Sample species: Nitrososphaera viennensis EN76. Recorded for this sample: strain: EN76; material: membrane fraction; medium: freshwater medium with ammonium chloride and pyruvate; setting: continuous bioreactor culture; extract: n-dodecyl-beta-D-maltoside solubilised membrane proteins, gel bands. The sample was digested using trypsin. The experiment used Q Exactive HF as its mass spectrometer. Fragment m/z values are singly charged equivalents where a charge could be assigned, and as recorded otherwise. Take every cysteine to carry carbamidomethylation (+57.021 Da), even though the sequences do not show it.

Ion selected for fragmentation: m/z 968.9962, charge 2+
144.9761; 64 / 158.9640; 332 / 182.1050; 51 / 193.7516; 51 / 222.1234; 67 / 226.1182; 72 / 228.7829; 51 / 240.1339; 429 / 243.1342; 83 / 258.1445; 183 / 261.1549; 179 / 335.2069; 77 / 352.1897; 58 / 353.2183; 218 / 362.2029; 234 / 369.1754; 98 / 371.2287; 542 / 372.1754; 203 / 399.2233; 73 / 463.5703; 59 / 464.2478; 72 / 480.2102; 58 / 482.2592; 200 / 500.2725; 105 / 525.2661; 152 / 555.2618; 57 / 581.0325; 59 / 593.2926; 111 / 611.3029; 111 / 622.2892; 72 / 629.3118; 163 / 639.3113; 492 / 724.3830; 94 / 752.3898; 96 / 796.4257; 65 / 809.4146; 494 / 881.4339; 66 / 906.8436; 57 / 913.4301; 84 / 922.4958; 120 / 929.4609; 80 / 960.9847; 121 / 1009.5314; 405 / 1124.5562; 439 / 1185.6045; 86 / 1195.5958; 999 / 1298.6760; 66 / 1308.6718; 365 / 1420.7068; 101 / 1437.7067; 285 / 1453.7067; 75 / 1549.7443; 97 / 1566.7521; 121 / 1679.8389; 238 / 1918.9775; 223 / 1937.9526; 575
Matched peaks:
240.1339	b2-18
243.1342	int(LE)
258.1445	b2
261.1549	y2
353.2183	b3-18
362.2029	y3
371.2287	b3
372.1754	int(LEE)
482.2592	b4-18
500.2725	b4
525.2661	y4
611.3029	b5-18
622.2892	y5-17
629.3118	b5
639.3113	y5
724.3830	b6-18
752.3898	y6
809.4146	y7
922.4958	y8
1009.5314	y9
1124.5562	y10
1185.6045	b11
1195.5958	y11
1298.6760	b12
1308.6718	y12
1420.7068	y13-17
1437.7067	y13
1549.7443	y14-17
1566.7521	y14
1679.8389	y15
Best hit: EKLEEIADSLGINYTNK, probability 0.99
Modifications: none | Chemical formula: C84H137N21O31 | Calculated monoisotopic mass: 1935.9789 Da | Error: -0.6 ppm | Intensity explained: 73% | Bond coverage: 14 of 16 | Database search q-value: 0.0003 | Protein: TatA subunit of twin-arginine targeting system (tatA2, A0A060HRH2) | Species: Nitrososphaera viennensis